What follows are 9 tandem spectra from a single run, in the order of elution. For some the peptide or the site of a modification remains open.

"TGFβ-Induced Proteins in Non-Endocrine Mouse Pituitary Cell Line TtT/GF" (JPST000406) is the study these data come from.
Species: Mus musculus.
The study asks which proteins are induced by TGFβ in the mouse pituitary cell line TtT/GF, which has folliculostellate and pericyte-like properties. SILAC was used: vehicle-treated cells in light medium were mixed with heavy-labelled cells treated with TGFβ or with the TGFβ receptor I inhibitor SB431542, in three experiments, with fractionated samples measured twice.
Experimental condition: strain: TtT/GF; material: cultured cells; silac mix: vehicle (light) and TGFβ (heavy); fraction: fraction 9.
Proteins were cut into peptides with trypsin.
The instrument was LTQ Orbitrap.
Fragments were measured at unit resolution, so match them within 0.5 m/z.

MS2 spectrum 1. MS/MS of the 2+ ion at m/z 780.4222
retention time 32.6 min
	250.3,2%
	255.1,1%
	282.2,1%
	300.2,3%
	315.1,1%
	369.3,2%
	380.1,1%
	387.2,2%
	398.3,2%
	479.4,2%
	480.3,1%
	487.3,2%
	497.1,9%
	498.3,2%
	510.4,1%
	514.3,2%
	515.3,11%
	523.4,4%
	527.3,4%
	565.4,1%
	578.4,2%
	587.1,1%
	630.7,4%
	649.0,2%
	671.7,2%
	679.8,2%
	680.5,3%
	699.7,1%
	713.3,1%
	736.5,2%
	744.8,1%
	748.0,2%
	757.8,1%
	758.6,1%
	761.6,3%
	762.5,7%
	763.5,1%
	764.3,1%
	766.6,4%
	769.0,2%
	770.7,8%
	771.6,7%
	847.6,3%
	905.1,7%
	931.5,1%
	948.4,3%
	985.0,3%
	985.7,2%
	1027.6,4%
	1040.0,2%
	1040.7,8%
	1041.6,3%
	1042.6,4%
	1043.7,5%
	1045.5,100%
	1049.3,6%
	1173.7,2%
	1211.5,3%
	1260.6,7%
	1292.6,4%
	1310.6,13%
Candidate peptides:
#1 SLVSQPTAPNSEVPK(+6) (very high)
Mods: a heavy SILAC label on K15; Taxon: Mus musculus
Identified fragments:
250.3: y2
300.2: b3
387.2: b4
487.3: a5
497.1: b5-H2O
515.3: b5
523.4: y10^2
630.7: y12^2
680.5: y13^2
847.6: y8
948.4: y9
1027.6: y10-H2O
1045.5: y10
1211.5: b12
1260.6: y12
1292.6: b13-H2O
1310.6: b13

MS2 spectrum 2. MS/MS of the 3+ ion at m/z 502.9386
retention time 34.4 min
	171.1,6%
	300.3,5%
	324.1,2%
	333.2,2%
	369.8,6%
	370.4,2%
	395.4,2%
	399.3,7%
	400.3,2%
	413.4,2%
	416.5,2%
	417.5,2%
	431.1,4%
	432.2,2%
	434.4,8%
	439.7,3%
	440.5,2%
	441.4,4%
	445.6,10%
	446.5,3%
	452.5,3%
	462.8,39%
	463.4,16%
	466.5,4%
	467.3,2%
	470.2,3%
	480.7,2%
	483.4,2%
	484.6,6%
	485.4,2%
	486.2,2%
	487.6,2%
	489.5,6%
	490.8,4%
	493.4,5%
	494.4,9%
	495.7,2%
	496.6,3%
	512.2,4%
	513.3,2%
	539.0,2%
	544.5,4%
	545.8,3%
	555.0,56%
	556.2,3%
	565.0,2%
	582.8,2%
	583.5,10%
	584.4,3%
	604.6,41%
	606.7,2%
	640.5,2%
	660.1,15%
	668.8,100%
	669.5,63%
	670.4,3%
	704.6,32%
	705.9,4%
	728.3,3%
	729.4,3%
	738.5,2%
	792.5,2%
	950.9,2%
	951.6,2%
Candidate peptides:
#1 VAEVLAGEGHLYSR(+6) (very high)
Mods: a heavy SILAC label on R14; Taxon: Mus musculus
Identified fragments:
171.1: b2
300.3: b3
399.3: b4
400.3: b4 isotope
431.1: y3
432.2: y3 isotope
434.4: y7^2
462.8: y8^2
494.4: b5-H2O
512.2: b5
513.3: b5 isotope
539.0: b11^2
544.5: y4
555.0: y10^2
583.5: b6
584.4: b6 isotope
604.6: y11^2
660.1: y12-H2O^2
668.8: y12^2
704.6: y13^2
738.5: y6

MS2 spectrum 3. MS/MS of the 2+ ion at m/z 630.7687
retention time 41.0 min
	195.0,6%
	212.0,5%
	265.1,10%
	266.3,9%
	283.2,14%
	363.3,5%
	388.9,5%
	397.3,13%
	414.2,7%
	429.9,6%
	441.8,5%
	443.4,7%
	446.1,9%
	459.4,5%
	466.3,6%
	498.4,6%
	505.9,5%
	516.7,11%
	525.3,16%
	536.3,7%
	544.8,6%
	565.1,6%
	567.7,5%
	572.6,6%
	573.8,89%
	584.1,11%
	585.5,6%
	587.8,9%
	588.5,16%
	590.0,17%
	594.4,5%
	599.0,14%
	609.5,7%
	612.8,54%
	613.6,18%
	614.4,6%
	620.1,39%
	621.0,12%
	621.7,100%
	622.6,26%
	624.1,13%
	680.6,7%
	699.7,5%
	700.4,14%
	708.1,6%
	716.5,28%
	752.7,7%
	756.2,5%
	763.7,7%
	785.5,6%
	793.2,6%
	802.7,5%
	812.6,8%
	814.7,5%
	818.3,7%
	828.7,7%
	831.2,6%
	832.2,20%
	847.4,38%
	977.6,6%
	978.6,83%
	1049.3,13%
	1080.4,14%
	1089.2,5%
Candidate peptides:
#1 NPAMMQEM(ox)MR(+6) (low)
#2 NPAMMQEMM(ox)R(+6) (low)
#3 NPAMM(ox)QEMMR(+6) (very low)
Identified fragments (best match):
212.0: b2
265.1: b3-H2O
283.2: b3
397.3: b4-NH3
414.2: b4
459.4: y3
525.3: y8^2
573.8: y9^2
588.5: y4
621.7: p-H2O^2
716.5: y5
847.4: y6
978.6: y7
1049.3: y8
1080.4: b9

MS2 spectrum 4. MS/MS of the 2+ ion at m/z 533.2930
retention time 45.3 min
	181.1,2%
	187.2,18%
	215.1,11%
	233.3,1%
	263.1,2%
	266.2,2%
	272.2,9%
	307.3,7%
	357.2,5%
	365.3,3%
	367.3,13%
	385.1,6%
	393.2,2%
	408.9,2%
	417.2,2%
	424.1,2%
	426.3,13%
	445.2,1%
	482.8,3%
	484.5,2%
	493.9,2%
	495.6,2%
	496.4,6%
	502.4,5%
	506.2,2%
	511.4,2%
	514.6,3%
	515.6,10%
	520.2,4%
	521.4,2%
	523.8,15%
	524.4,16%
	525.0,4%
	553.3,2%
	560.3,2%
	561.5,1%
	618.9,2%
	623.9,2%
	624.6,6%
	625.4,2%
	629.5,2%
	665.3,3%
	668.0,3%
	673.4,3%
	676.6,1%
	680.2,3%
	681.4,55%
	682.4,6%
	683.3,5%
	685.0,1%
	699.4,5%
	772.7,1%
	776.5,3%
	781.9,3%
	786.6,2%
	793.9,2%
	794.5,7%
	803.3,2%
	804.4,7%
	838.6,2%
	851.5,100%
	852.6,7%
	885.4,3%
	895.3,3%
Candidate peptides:
#1 TLGLGQEWR(+6) (very high)
Mods: a heavy SILAC label on R9; Taxon: Mus musculus
Identified fragments:
181.1: y1
187.2: a2
215.1: b2
272.2: b3
367.3: y2 or b4-H2O
426.3: y7^2
482.8: y8^2
496.4: y3
524.4: p-H2O^2
553.3: b6-NH3
681.4: y5
699.4: b7
776.5: y6-H2O
794.5: y6
851.5: y7
852.6: y7 isotope
885.4: b8

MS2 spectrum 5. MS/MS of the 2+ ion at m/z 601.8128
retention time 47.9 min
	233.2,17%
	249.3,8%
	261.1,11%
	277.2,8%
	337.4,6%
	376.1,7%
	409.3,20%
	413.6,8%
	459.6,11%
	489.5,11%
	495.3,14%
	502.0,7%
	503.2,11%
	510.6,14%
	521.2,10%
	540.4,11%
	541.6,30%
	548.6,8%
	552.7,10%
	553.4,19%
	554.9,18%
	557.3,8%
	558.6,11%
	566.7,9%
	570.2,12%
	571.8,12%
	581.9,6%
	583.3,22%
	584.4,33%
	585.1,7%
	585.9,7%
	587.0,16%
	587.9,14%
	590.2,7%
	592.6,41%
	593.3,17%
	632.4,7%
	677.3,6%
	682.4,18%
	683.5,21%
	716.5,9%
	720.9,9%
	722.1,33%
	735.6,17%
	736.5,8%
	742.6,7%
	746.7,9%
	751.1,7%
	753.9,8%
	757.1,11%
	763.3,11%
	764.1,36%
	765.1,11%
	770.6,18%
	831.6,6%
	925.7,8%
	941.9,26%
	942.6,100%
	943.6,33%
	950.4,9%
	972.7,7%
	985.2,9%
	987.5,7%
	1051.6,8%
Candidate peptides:
#1 FLGDSAAGM(ox)AIK(+6) (low)
Identified fragments:
233.2: a2
249.3: y2-NH3
337.4: y3
541.6: y5
592.6: p-H2O^2
683.5: y7
770.6: y8
925.7: y10-NH3
942.6: y10
943.6: y10 isotope

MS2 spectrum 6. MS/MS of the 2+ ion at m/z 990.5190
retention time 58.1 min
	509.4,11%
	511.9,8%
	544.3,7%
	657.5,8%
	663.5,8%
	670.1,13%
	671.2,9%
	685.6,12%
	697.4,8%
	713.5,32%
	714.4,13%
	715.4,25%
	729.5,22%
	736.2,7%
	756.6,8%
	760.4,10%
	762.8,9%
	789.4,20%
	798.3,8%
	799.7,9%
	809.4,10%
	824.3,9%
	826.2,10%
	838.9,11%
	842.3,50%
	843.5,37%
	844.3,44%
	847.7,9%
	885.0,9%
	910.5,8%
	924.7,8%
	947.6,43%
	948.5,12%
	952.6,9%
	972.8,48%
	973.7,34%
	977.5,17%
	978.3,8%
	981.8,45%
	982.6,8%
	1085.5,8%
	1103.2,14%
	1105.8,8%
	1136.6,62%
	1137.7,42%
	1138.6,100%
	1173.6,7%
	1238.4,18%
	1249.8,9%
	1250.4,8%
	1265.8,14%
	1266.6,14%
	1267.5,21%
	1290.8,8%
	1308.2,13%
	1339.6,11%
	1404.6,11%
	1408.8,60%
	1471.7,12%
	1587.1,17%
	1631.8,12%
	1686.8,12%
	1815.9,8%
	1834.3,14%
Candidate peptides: unassigned

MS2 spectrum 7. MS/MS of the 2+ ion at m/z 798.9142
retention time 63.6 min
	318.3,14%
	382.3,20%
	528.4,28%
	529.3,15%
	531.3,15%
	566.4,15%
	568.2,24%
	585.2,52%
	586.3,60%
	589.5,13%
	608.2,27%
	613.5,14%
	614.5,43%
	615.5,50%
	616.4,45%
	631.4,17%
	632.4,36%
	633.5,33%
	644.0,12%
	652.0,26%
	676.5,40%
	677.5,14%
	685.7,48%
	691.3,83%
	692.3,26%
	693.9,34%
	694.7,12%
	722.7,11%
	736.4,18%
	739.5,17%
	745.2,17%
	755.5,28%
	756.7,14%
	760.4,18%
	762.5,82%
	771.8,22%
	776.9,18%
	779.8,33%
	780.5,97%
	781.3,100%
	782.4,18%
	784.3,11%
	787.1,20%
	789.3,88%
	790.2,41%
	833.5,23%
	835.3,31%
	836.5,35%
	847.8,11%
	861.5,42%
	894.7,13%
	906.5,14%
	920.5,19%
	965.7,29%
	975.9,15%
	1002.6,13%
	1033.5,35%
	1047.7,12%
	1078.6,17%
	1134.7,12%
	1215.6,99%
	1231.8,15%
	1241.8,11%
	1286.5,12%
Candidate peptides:
#1 M(ox)YAPAWVAPEALQK(+6) (moderate)
Identified fragments:
644.0: y12^2
691.3: y6
692.3: y6 isotope
736.4: b6
762.5: y7
835.3: b7
861.5: y8
1047.7: y9
1215.6: y11

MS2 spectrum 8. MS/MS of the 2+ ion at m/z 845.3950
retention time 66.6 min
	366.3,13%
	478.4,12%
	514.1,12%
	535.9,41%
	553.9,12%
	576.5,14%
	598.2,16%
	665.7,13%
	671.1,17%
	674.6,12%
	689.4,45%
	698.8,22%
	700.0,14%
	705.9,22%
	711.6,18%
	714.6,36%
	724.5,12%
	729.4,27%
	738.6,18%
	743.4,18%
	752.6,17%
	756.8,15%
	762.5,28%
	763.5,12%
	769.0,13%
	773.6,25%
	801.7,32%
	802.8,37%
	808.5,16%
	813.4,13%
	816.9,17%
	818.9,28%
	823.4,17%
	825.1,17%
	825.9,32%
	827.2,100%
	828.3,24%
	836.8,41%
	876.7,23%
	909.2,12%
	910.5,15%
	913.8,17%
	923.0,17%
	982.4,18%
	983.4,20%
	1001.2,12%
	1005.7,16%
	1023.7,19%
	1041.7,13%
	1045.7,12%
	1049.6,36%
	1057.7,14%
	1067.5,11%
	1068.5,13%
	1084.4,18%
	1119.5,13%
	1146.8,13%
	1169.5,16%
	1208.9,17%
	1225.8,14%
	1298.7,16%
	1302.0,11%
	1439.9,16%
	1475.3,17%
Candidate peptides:
#1 TLSSMIM(ox)ADTSGYYK(+6) (moderate)
#2 TLSSM(ox)IMADTSGYYK(+6) (very low)
Taxon: Mus musculus
Identified fragments (best match):
535.9: y4
724.5: y6
738.6: y13^2
836.8: p-H2O^2
910.5: y8
1049.6: b10-H2O
1057.7: y9
1067.5: b10

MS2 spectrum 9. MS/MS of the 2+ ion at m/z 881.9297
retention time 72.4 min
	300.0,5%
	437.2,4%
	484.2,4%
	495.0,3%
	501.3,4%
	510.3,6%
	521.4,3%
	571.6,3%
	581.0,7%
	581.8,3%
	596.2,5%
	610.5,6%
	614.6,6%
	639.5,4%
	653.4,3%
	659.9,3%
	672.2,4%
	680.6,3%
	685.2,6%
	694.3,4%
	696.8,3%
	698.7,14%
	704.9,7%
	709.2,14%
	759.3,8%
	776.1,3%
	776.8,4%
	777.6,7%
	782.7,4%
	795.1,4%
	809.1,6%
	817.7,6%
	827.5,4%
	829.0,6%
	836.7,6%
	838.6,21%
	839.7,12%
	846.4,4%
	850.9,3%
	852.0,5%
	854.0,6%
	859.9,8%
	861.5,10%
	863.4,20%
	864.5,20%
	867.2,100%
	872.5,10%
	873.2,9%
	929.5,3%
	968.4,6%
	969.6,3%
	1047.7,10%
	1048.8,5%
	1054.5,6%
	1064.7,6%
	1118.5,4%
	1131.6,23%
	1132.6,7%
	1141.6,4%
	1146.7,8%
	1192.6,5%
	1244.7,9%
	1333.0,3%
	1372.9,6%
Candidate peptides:
#1 TTGMGAIYGMAQATIDR(+6) (very high)
Mods: a heavy SILAC label on R17; Taxon: Mus musculus
Identified fragments:
501.3: b6-H2O
510.3: y4
709.2: y6
873.2: p-H2O^2
1054.5: b11
1131.6: y10
1132.6: y10 isotope
1244.7: y11